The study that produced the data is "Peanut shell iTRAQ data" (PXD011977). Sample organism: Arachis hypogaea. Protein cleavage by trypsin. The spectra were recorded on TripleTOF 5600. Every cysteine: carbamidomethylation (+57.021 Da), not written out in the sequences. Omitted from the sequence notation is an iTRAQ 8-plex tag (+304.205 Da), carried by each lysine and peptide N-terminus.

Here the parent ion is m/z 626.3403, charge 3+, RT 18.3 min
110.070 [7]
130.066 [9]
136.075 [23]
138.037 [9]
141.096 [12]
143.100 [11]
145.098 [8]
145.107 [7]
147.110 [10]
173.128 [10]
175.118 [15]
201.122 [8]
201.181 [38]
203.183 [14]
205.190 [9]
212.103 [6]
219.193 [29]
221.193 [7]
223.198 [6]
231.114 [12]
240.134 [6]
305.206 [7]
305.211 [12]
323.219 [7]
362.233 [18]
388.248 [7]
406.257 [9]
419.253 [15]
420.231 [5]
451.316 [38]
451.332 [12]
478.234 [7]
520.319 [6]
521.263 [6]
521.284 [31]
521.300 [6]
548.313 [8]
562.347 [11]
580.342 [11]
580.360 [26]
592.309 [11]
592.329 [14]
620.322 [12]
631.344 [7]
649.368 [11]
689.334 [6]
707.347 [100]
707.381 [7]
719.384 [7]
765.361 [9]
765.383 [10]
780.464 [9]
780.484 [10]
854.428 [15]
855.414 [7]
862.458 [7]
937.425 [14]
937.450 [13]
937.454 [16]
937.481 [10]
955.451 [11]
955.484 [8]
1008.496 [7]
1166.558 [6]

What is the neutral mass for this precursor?
It is 1875.999 Da, since (m/z − 1.00728) × 3 gives that value.

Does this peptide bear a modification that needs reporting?
None.

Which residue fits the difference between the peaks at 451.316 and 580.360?
Gap of 129.044 observed, consistent with residue mass 129.043 for glutamate (E).

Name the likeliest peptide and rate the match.
TDADFTAASLEK (99%)

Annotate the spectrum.
intact tag 305.21; b1 406.26; y1 451.32; b2 521.28; y2-H2O 562.35; y2 580.36; b3 592.33; b4-H2O 689.33; b4 707.35; y4 780.48; b5 854.43; b6-H2O 937.45; b6 955.48; b7-H2O 1008.50; b9-H2O 1166.56